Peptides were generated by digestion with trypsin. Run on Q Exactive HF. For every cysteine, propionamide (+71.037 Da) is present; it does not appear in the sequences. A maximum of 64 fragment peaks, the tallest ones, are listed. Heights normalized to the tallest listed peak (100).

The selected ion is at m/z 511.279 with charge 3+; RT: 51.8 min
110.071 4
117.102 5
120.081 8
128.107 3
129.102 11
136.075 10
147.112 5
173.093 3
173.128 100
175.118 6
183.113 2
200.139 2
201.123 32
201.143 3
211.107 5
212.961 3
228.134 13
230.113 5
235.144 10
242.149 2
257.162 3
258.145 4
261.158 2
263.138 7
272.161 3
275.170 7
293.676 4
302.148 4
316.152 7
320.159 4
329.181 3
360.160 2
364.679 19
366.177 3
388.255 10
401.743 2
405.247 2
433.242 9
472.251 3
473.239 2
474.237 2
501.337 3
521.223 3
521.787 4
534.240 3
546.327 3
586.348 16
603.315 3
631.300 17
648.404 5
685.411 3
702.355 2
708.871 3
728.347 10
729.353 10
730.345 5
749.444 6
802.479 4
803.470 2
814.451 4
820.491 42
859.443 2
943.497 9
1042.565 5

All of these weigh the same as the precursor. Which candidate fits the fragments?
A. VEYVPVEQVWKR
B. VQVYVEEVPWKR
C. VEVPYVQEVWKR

Option B. For the b and y ions, the match counts are 1 for A, 11 for B and 1 for C.

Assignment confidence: near certain, 99%
What each peak is: 136.075 is imm Y | 175.118 is y1 | 200.139 is a2 | 211.107 is b2-NH3 | 228.134 is b2 | 293.676 is y4^2 | 472.251 is y7^2 | 473.239 is b4-NH3 | 521.787 is y8^2 | 586.348 is y4 | 603.315 is y9^2 | 685.411 is y5 | 814.451 is y6 | 943.497 is y7 | 1042.565 is y8